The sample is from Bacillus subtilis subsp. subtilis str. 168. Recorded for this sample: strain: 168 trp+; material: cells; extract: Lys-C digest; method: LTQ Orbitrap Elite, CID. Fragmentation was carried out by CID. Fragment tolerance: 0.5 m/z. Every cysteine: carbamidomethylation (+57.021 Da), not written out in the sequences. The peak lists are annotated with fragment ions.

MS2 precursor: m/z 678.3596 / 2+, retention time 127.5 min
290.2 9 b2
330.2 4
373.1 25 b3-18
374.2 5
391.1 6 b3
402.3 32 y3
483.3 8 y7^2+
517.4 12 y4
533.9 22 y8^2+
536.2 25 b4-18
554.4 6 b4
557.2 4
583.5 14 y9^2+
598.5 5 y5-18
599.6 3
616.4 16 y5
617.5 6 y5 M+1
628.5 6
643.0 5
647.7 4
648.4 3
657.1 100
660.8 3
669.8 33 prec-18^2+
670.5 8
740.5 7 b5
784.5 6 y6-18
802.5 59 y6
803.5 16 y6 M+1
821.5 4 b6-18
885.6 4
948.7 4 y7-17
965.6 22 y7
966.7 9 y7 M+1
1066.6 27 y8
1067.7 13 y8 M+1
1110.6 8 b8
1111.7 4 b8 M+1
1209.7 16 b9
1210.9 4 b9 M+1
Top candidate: [Carbamyl]-FVTYWVDRVK
Reliability: 90%
Elemental formula: C65H94N16O16 | Intensity explained: 74% | Bonds covered: 9 of 9 | Source protein: Coproporphyrin III ferrochelatase (cpfC, P32396) | Protein's organism: Bacillus subtilis | Order not fixed by the main ion series: none